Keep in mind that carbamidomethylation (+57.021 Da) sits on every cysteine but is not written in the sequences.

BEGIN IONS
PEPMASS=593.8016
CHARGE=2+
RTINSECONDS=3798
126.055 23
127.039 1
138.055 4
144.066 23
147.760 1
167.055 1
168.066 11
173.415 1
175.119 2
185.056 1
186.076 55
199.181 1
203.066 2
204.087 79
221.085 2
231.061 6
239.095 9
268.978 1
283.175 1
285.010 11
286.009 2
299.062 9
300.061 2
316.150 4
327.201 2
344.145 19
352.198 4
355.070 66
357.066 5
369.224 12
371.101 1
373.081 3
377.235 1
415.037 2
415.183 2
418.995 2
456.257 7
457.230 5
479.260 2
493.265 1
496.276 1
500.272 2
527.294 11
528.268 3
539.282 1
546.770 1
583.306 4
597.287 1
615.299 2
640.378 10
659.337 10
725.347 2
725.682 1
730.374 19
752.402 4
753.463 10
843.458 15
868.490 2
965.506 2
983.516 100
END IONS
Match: no confident match

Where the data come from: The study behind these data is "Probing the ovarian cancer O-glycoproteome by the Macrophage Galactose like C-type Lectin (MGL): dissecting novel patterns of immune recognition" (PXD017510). The sample under study is from Homo sapiens. The study probes the ovarian cancer O-glycoproteome for Tn-carrying glycopeptides that bind the dendritic cell lectin MGL, using lectin weak affinity chromatography with MGL or VVA on glycoengineered ovarian cancer cells (COSMC knockout SimpleCells) and tumor tissues. These runs are VVA-enriched glycopeptides from total cell lysate or secretome of two ovarian cancer cell lines. Sample details: strain: OVCAR-3; material: secretome (conditioned culture medium); genotype: COSMC knockout (SimpleCell); medium: RPMI 1640 with 10% fetal calf serum; health: ovarian cancer; extract: VVA lectin weak affinity chromatography Tn-glycopeptide enrichment. Proteins were cut into peptides with trypsin. Recorded with HCD fragmentation (instrument: Orbitrap Fusion).